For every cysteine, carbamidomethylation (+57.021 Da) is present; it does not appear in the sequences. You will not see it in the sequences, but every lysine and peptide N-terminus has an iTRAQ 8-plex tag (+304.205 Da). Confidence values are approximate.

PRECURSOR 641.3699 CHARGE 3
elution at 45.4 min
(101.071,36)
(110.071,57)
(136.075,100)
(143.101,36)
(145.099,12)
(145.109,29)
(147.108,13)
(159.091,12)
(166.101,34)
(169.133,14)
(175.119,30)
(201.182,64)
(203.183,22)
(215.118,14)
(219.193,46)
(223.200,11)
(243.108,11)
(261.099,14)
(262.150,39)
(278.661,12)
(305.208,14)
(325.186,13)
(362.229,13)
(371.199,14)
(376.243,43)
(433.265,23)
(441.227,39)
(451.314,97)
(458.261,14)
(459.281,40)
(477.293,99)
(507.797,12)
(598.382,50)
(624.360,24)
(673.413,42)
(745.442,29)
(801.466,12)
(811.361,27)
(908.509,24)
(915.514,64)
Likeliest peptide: ATPVQNVYFFK (near certain)
Elemental formula: C78[13C]14H140N20[15N]2O22
Monoisotopic mass: 1921.0923 Da
Precursor mass error: -2.3 ppm
Protein: Putative vitronectin b (A0A3T0QHS8)
Position in protein: 401-411
Species: Ctenopharyngodon idella
Precursor neutral mass: 1921.088 Da
Order not shown by the fragments: P3-V4
Fragment ions:
- 451.314: y1
- 598.382: y2
- 745.442: y3
- 908.509: y4
- 376.243: b1
- 477.293: b2
- 673.413: b4
- 801.466: b5
- 915.514: b6
- 459.281: b2-H2O
- 243.108: QN internal
- 325.186: PVQ internal
- 101.071: imm Q
- 136.075: imm Y
- 305.208: cleaved tag

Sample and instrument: Proteins were proteolysed with trypsin. Source instrument: Q Exactive.